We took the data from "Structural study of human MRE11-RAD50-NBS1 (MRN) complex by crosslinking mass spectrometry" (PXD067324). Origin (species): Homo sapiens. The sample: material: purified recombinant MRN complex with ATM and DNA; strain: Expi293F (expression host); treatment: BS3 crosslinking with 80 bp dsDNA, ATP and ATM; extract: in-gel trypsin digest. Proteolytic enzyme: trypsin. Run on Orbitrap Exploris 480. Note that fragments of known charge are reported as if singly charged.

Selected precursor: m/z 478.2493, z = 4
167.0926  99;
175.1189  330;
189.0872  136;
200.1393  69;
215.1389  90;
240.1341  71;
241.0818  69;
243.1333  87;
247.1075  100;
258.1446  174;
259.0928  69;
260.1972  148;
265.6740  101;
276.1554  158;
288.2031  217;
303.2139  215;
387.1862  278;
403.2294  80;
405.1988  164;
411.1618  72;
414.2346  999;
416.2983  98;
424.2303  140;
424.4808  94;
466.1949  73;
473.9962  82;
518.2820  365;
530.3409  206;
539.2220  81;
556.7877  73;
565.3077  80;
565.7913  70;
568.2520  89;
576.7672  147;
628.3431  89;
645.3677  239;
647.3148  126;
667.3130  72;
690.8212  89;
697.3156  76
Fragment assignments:
y1+: 175.1189
a2+: 189.0872
y3-NH3++: 200.1393
y4++: 265.6740
y2+: 303.2139
b3+: 411.1618
y3+: 416.2983
y13++++: 424.2303
y13++++ 13C: 424.4808
precursor-NH3++++: 473.9962
y4+: 530.3409
b4+: 539.2220
y9-H2O++: 556.7877
y13+++: 565.3077
y9++: 565.7913
b9-NH3++: 568.2520
b9++: 576.7672
y5-NH3+: 628.3431
y5+: 645.3677
b5+: 667.3130
b11++: 690.8212
Peptide: SEH[+57.0215]QKLEENIDNIKR
Posterior probability: 0.45
Close rivals: [+57.0215]-SEHQKLEENIDNIKR [0.30]; SE[+57.0215]HQKLEENIDNIKR [0.10]
Localization is not certain.
Species: Homo sapiens